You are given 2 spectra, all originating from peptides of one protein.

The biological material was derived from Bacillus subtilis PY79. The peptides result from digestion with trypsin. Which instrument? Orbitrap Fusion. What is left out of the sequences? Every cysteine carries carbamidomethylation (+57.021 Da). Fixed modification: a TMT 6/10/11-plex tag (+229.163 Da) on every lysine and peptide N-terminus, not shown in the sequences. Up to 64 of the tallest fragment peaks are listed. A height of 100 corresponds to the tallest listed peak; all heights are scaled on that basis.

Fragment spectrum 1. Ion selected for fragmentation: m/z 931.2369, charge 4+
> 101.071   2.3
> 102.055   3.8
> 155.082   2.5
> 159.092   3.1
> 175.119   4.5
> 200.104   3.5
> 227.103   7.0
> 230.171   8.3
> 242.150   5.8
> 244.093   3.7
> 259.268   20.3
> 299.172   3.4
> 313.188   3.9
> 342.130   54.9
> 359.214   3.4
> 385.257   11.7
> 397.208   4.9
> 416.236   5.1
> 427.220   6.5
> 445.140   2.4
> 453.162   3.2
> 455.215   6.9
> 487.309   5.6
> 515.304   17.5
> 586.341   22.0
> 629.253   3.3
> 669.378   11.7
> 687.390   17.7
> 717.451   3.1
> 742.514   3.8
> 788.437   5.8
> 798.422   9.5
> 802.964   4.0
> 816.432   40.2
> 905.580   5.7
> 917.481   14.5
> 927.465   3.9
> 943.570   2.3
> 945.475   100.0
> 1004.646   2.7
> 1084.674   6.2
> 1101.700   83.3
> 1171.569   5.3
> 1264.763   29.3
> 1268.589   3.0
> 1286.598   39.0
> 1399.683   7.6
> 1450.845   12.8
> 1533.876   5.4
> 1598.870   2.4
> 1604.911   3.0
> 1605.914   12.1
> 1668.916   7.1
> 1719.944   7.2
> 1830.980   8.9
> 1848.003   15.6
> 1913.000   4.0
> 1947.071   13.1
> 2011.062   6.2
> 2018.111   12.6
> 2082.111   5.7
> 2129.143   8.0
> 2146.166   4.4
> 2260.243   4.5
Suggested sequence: EGVATEEPEDIIQAVQDAM[Oxidation]WYPVYKPIR
Confidence: near certain
Marked peaks:
> 101.071   2.3 (imm(Q))
> 102.055   3.8 (imm(E))
> 155.082   2.5 (?)
> 159.092   3.1 (imm(W))
> 175.119   4.5 (y1)
> 200.104   3.5 (int. QA)
> 227.103   7.0 (int. EP)
> 230.171   8.3 (whole tag)
> 242.150   5.8 (int. IQ)
> 244.093   3.7 (int. QD)
> 259.268   20.3 (?)
> 299.172   3.4 (int. QAV)
> 313.188   3.9 (int. IQA)
> 342.130   54.9 (int. PED)
> 359.214   3.4 (b1)
> 385.257   11.7 (y3)
> 397.208   4.9 (?)
> 416.236   5.1 (b2)
> 427.220   6.5 (?)
> 445.140   2.4 (?)
> 453.162   3.2 (?)
> 455.215   6.9 (int. PEDI)
> 487.309   5.6 (a3)
> 515.304   17.5 (b3)
> 586.341   22.0 (b4)
> 629.253   3.3 (?)
> 669.378   11.7 (b5-H2O)
> 687.390   17.7 (b5)
> 717.451   3.1 (int. PVYK)
> 742.514   3.8 (y4)
> 788.437   5.8 (a6)
> 798.422   9.5 (b6-H2O)
> 802.964   4.0 (?)
> 816.432   40.2 (b6)
> 905.580   5.7 (y5)
> 917.481   14.5 (a7)
> 927.465   3.9 (b7-H2O)
> 943.570   2.3 (?)
> 945.475   100.0 (b7)
> 1004.646   2.7 (y6)
> 1084.674   6.2 (y7-NH3)
> 1101.700   83.3 (y7)
> 1171.569   5.3 (b9)
> 1264.763   29.3 (y8)
> 1268.589   3.0 (b10-H2O)
> 1286.598   39.0 (b10)
> 1399.683   7.6 (b11)
> 1450.845   12.8 (y9)
> 1533.876   5.4 (y10-CH4SO)
> 1598.870   2.4 (?)
> 1604.911   3.0 (y11-CH4SO)
> 1605.914   12.1 (?)
> 1668.916   7.1 (y11)
> 1719.944   7.2 (y12-CH4SO)
> 1830.980   8.9 (?)
> 1848.003   15.6 (y13-CH4SO)
> 1913.000   4.0 (?)
> 1947.071   13.1 (y14-CH4SO)
> 2011.062   6.2 (y14)
> 2018.111   12.6 (y15-CH4SO)
> 2082.111   5.7 (y15)
> 2129.143   8.0 (?)
> 2146.166   4.4 (y16-CH4SO)
> 2260.243   4.5 (?)

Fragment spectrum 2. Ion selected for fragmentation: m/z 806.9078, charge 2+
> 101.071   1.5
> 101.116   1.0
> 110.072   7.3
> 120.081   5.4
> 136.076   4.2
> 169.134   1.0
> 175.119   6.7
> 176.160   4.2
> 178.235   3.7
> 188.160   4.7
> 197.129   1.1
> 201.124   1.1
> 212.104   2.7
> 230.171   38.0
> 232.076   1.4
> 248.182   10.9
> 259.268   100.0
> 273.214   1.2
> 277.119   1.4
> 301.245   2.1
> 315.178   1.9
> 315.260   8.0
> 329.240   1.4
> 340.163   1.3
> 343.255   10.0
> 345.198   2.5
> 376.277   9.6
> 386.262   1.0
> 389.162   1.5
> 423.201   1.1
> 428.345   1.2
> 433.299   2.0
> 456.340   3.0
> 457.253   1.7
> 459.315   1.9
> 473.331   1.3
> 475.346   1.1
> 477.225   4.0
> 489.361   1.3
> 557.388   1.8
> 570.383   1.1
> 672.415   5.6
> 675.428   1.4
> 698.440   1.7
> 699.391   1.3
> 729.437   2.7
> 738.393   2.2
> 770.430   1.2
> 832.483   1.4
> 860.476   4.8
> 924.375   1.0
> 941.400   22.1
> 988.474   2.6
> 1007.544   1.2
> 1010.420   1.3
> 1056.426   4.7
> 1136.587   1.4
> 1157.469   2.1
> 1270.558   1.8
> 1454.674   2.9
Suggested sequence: LITDGMFEACAR
Confidence: near certain
Marked peaks:
> 101.071   1.5 (?)
> 101.116   1.0 (?)
> 110.072   7.3 (?)
> 120.081   5.4 (imm(F))
> 136.076   4.2 (?)
> 169.134   1.0 (?)
> 175.119   6.7 (y1)
> 176.160   4.2 (?)
> 178.235   3.7 (?)
> 188.160   4.7 (?)
> 197.129   1.1 (?)
> 201.124   1.1 (?)
> 212.104   2.7 (?)
> 230.171   38.0 (whole tag)
> 232.076   1.4 (?)
> 248.182   10.9 (?)
> 259.268   100.0 (?)
> 273.214   1.2 (?)
> 277.119   1.4 (?)
> 301.245   2.1 (?)
> 315.178   1.9 (?)
> 315.260   8.0 (a1)
> 329.240   1.4 (?)
> 340.163   1.3 (?)
> 343.255   10.0 (b1)
> 345.198   2.5 (?)
> 376.277   9.6 (?)
> 386.262   1.0 (?)
> 389.162   1.5 (y3-NH3)
> 423.201   1.1 (?)
> 428.345   1.2 (a2)
> 433.299   2.0 (?)
> 456.340   3.0 (b2)
> 457.253   1.7 (?)
> 459.315   1.9 (?)
> 473.331   1.3 (?)
> 475.346   1.1 (?)
> 477.225   4.0 (y4)
> 489.361   1.3 (?)
> 557.388   1.8 (b3)
> 570.383   1.1 (?)
> 672.415   5.6 (b4)
> 675.428   1.4 (?)
> 698.440   1.7 (?)
> 699.391   1.3 (?)
> 729.437   2.7 (b5)
> 738.393   2.2 (?)
> 770.430   1.2 (?)
> 832.483   1.4 (a6)
> 860.476   4.8 (b6)
> 924.375   1.0 (y8-NH3)
> 941.400   22.1 (y8)
> 988.474   2.6 (?)
> 1007.544   1.2 (b7)
> 1010.420   1.3 (?)
> 1056.426   4.7 (y9)
> 1136.587   1.4 (b8)
> 1157.469   2.1 (y10)
> 1270.558   1.8 (y11)
> 1454.674   2.9 (?)

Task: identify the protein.
NAD-dependent malic enzyme 3 (malS, O34389).

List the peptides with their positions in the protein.
LITDGMFEACAR (486-497), EGVATEEPEDIIQAVQDAMWYPVYKPIR (537-564).

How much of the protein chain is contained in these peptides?
Out of 566 residues, 40; that is 7%.